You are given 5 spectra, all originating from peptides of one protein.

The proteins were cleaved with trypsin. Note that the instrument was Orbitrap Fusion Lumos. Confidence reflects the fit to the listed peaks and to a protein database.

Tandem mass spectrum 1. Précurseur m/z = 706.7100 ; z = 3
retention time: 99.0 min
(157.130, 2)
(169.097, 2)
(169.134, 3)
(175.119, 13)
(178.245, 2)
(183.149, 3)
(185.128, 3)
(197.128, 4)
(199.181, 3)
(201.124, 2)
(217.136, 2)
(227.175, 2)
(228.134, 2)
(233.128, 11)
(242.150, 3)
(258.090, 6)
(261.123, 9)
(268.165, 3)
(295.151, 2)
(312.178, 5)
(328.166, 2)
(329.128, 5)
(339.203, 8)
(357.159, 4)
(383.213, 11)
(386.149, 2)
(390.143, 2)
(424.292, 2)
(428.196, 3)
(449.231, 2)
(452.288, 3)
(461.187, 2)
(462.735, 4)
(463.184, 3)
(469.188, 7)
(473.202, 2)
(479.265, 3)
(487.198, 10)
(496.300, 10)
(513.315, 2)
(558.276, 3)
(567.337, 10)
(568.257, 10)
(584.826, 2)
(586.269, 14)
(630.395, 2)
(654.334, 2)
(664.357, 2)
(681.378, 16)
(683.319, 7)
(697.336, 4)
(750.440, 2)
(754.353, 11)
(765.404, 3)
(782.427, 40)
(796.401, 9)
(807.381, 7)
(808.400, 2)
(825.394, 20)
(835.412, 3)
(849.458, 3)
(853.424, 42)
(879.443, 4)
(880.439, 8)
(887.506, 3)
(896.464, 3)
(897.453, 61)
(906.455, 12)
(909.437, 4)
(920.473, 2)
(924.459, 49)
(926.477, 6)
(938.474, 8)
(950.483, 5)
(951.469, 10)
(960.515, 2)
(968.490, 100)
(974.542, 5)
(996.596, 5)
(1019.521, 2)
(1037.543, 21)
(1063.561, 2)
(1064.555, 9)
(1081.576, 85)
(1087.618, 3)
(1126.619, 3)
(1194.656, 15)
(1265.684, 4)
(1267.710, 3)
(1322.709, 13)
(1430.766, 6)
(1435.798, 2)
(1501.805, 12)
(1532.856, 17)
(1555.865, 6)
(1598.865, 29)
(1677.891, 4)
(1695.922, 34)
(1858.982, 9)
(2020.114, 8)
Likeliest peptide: VPC[+57.0215]AGTPLGAILADTNALAHR
Match confidence: very strong
Alternatives: none
Matched peaks:
  175.119 y1
  312.178 y2
  383.213 y3
  496.300 y4
  567.337 y5
  681.378 y6
  782.427 y7
  897.453 y8
  449.231 y8++
  968.490 y9
  1081.576 y10
  1194.656 y11
  1265.684 y12
  1322.709 y13
  1435.798 y14
  1532.856 y15
  197.128 b2
  357.159 b3
  428.196 b4
  586.269 b6
  683.319 b7
  796.401 b8
  853.424 b9
  924.459 b10
  1037.543 b11
  295.151 y2-NH3
  664.357 y6-NH3
  765.404 y7-NH3
  879.443 y8-H2O
  950.483 y9-H2O
  951.469 y9-NH3
  1063.561 y10-H2O
  1064.555 y10-NH3
  568.257 b6-H2O
  835.412 b9-H2O
  906.455 b10-H2O
  169.134 a2
  896.464 a10
  185.128 internal-AI
  199.181 internal-IL-CO
  227.175 internal-IL
  242.150 internal-LGA
  258.090 internal-PC[+57.0215]
  268.165 internal-PLG
  329.128 internal-PC[+57.0215]A
  339.203 internal-PLGA
  386.149 internal-PC[+57.0215]AG
  390.143 internal-C[+57.0215]AGT
  452.288 internal-PLGAI
  487.198 internal-PC[+57.0215]AGT

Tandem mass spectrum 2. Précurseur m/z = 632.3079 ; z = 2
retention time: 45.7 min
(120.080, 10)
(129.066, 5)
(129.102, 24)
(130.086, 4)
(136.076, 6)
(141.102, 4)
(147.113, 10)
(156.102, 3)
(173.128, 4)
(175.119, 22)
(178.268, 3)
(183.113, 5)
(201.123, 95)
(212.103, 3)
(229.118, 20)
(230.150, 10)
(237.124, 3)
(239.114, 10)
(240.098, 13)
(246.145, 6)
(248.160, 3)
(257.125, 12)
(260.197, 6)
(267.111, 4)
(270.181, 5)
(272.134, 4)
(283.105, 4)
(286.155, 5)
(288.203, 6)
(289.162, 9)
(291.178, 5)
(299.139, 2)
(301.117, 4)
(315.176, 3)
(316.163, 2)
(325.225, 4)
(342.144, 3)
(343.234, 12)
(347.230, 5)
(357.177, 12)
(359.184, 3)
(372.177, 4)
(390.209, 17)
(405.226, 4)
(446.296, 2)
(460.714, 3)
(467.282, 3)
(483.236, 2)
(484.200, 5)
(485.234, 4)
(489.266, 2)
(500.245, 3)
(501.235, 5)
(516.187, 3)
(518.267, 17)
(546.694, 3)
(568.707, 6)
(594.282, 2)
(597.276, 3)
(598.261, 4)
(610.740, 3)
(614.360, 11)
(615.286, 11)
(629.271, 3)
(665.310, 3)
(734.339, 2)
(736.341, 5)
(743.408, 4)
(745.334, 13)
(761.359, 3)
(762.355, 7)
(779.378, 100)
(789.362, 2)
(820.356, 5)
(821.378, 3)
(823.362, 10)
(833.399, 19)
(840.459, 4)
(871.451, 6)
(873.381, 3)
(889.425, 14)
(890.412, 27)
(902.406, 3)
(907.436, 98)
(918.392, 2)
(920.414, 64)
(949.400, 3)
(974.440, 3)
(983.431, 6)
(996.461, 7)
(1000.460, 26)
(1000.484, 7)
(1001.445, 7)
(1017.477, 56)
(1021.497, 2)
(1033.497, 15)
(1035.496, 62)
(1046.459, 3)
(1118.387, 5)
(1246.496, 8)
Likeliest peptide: DIQQFNQTNR
Match confidence: very strong
Alternatives: none
Matched peaks:
  175.119 y1
  289.162 y2
  390.209 y3
  518.267 y4
  779.378 y6
  907.436 y7
  1035.496 y8
  229.118 b2
  357.177 b3
  485.234 b4
  272.134 y2-NH3
  762.355 y6-NH3
  889.425 y7-H2O
  890.412 y7-NH3
  1017.477 y8-H2O
  201.123 a2
  257.125 internal-QQ
  120.080 imm. F

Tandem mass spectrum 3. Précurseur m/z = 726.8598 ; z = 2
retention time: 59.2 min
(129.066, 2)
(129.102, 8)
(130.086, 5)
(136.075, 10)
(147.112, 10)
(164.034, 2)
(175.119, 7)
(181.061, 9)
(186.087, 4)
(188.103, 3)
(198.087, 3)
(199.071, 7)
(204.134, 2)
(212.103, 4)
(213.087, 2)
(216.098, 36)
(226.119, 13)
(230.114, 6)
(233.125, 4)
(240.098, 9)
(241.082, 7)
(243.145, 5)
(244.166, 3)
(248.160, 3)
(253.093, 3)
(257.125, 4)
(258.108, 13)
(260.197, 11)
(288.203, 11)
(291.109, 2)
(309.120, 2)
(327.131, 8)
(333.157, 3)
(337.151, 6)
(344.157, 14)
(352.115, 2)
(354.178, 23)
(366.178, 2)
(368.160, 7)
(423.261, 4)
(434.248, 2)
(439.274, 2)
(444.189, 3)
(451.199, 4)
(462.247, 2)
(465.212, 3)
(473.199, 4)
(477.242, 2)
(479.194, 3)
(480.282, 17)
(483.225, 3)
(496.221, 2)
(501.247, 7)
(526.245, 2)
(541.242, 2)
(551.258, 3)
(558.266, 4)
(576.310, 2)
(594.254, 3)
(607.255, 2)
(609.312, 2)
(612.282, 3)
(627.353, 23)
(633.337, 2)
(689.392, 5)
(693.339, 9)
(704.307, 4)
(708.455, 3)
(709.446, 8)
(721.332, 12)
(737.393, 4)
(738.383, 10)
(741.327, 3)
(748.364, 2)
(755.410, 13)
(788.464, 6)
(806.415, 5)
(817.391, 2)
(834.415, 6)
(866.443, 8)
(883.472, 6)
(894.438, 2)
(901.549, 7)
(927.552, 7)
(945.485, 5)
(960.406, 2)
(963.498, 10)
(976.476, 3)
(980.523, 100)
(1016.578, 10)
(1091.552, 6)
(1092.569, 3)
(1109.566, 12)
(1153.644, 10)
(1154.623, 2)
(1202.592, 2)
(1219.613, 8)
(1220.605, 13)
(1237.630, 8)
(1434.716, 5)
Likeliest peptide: SQQEPQQFGYLK
Match confidence: very strong
Alternatives: none
Matched peaks:
  147.112 y1
  260.197 y2
  423.261 y3
  480.282 y4
  627.353 y5
  755.410 y6
  883.472 y7
  980.523 y8
  1109.566 y9
  1237.630 y10
  216.098 b2
  344.157 b3
  473.199 b4
  129.102 y1-H2O
  130.086 y1-NH3
  738.383 y6-NH3
  866.443 y7-NH3
  963.498 y8-NH3
  1091.552 y9-H2O
  1219.613 y10-H2O
  1220.605 y10-NH3
  198.087 b2-H2O
  199.071 b2-NH3
  327.131 b3-NH3
  188.103 a2
  226.119 internal-PQ
  230.114 internal-QE-CO
  240.098 internal-QE-H2O
  257.125 internal-QQ
  258.108 internal-QE
  333.157 internal-QFG
  354.178 internal-PQQ
  368.160 internal-FGY
  483.225 internal-QQEP
  496.221 internal-QFGY
  501.247 internal-PQQF
  558.266 internal-PQQFG
  721.332 internal-PQQFGY
  136.075 imm. Y
Apparently also in the isolation window: GQIHDIVLVGGSTR, charge 2, m/z 726.40; its peaks: y1 175.119, b2 186.087, y5 477.242, b5 551.258, y6 576.310, y7 689.392, y8 788.464, y9 901.549, y10 1016.578

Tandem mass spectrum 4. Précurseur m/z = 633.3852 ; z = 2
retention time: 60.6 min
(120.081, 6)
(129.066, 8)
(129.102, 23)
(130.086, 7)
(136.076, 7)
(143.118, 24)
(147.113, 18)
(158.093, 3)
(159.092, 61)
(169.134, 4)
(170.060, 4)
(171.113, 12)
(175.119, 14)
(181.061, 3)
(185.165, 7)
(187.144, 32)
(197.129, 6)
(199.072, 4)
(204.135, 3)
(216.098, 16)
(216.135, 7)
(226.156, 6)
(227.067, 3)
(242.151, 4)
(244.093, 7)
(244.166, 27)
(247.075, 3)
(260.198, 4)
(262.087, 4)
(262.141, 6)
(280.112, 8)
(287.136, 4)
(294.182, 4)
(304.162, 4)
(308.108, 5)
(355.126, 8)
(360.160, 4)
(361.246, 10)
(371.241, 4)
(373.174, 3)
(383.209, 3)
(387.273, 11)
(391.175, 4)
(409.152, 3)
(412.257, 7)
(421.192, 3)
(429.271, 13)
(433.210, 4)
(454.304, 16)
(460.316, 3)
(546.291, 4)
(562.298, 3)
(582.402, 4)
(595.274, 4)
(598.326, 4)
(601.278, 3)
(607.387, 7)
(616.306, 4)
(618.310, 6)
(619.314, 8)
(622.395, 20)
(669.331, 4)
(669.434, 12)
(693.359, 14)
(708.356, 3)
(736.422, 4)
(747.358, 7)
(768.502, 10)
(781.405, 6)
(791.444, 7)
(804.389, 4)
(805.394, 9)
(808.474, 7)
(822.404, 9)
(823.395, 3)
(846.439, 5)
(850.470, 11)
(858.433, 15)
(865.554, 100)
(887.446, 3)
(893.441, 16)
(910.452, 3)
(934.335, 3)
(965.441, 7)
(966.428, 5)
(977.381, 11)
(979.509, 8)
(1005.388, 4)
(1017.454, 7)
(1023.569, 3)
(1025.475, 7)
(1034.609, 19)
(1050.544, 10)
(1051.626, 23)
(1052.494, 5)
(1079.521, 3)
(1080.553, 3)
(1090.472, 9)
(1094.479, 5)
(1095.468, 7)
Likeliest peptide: TIWPVSKPIPK
Match confidence: very strong
Alternatives: none
Matched peaks:
  147.113 y1
  244.166 y2
  454.304 y4
  582.402 y5
  669.434 y6
  768.502 y7
  865.554 y8
  1051.626 y9
  129.102 y1-H2O
  130.086 y1-NH3
  226.156 y2-H2O
  1034.609 y9-NH3
  197.129 b2-H2O
  383.209 b3-H2O
  187.144 a2
  412.257 internal-PVSK
  622.395 internal-PVSKPI
  159.092 imm. W
Apparently also in the isolation window: TNAENEFVTIK, charge 2, m/z 633.32; its peaks: b2 216.098, y2 260.198, b3 287.136, y3 361.246, y4 460.316, y5 607.387, y6 736.422, y7 850.470, y8 979.509, y9 1050.544

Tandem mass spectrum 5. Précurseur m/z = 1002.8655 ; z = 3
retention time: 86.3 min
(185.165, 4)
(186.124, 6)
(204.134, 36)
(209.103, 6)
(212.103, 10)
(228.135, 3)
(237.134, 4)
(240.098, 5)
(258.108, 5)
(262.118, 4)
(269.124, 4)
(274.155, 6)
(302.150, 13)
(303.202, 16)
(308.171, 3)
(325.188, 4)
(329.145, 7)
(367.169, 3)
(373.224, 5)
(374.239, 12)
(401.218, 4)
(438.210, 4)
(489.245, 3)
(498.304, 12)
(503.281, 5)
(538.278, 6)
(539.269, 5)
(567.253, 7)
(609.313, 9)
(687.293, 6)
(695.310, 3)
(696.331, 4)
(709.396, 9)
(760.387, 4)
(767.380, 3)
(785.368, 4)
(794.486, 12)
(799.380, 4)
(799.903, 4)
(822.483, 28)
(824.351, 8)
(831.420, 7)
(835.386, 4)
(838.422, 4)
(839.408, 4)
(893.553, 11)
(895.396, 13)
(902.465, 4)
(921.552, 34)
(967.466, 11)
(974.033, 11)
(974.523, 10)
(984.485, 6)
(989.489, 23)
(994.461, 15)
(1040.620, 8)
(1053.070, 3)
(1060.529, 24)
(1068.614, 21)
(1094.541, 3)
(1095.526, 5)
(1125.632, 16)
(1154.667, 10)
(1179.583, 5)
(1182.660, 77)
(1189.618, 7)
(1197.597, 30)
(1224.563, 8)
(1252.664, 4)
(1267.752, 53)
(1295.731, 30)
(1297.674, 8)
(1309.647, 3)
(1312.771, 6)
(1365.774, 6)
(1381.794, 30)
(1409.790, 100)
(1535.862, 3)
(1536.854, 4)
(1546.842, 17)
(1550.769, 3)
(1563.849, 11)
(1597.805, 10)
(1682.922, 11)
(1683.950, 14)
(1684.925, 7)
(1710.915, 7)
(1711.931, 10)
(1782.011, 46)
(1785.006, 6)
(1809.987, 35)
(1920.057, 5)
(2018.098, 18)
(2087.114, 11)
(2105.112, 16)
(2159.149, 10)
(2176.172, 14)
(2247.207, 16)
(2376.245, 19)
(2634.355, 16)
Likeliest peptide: VLERPNIVFGGINPGFVHASAAEQEAVGK
Match confidence: very strong
Alternatives: none
Matched peaks:
  204.134 y2
  303.202 y3
  374.239 y4
  503.281 y5
  760.387 y7
  831.420 y8
  902.465 y9
  989.489 y10
  1060.529 y11
  1197.597 y12
  1597.805 y16
  498.304 b4
  709.396 b6
  822.483 b7
  921.552 b8
  1068.614 b9
  1125.632 b10
  1182.660 b11
  1295.731 b12
  1409.790 b13
  1563.849 b15
  1710.915 b16
  1809.987 b17
  974.033 b18++
  2018.098 b19
  2105.112 b20
  1053.070 b20++
  2176.172 b21
  2247.207 b22
  2376.245 b23
  1252.664 b24++
  186.124 y2-H2O
  1179.583 y12-H2O
  1546.842 b15-NH3
  2087.114 b20-H2O
  2159.149 b21-NH3
  185.165 a2
  794.486 a7
  893.553 a8
  1040.620 a9
  1154.667 a11
  1267.752 a12
  1381.794 a13
  1535.862 a15
  1782.011 a17
  209.103 internal-HA
  212.103 internal-PN
  228.135 internal-NI
  237.134 internal-VH
  240.098 internal-EQ-H2O
  258.108 internal-EQ
  262.118 internal-FGG
  269.124 internal-NPG
  302.150 internal-PGF
  308.171 internal-VHA
  325.188 internal-PNI
  329.145 internal-AEQ
  367.169 internal-HASA
  401.218 internal-PGFV
  538.278 internal-PGFVH
  609.313 internal-PGFVHA
  1536.854 a15 isotope
  1711.931 b16 isotope

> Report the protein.
FAD-binding PCMH-type domain-containing protein (g.35130, A0A1B6GZG4, Cuerna arida).

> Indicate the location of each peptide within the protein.
SQQEPQQFGYLK (344-355), VLERPNIVFGGINPGFVHASAAEQEAVGK (477-505), TIWPVSKPIPK (585-595), VPCAGTPLGAILADTNALAHR (677-697), DIQQFNQTNR (985-994).

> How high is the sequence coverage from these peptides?
Coverage by residue: 83 of 1022 (8%).